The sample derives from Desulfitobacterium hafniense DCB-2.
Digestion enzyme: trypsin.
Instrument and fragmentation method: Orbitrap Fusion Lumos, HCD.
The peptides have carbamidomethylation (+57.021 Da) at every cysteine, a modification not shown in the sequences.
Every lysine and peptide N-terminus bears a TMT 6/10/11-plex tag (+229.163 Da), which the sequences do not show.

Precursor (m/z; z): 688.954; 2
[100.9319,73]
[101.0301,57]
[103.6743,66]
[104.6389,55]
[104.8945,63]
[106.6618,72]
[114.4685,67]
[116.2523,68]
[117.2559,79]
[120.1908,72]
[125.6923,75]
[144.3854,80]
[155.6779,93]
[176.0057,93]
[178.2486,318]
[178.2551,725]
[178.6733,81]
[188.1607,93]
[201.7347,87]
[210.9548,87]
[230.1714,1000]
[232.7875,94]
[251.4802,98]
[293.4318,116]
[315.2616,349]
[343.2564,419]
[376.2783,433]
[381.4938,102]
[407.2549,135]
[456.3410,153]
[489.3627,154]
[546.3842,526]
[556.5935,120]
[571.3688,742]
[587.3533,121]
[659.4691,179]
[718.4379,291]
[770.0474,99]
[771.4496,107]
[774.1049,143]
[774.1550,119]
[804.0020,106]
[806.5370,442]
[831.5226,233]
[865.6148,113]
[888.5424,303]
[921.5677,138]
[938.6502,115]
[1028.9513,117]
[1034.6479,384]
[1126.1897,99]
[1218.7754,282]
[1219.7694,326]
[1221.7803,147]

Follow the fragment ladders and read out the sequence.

The neutral mass of the precursor (m/z 688.954, 2+) is 1375.893 Da.

In the y series, reading runs from the C-terminus and begins at water plus a proton (19.018):
y1 376.2783: +357.2605 = K(+229.16)
y2 489.3627: +113.0844 = L/I
y3 546.3842: +57.0215 = G
y4 659.4691: +113.0849 = L/I
y5 806.5370: +147.0679 = F
y6 921.5677: +115.0307 = D
y7 1034.6479: +113.0802 = L/I
Remainder from the last y ion to MH+: 342.25 = L/I with the terminal +229.16

b ladder, read from the N-terminal end, beginning with a proton (1.007):
b1 343.2564: +342.2491 = L/I with the terminal +229.16
b2 456.3410: +113.0846 = L/I
b3 571.3688: +115.0278 = D
b4 718.4379: +147.0691 = F
b5 831.5226: +113.0847 = L/I
b6 888.5424: +57.0198 = G
Remainder from the last b ion to MH+ minus water: 470.35 = maybe K(+229.16) + L/I; order not shown

Matched to ILDFLGIK, 1375.884 Da calc. The mass differences alone cannot distinguish L from I.

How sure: 99%
Ions assigned:
y(1): 376.2783
y(2): 489.3627
y(3): 546.3842
y(4): 659.4691
y(5): 806.5370
y(6): 921.5677
y(7): 1034.6479
b(1): 343.2564
b(2): 456.3410
b(3): 571.3688
b(4): 718.4379
b(5): 831.5226
b(6): 888.5424
a(1): 315.2616
intact tag: 230.1714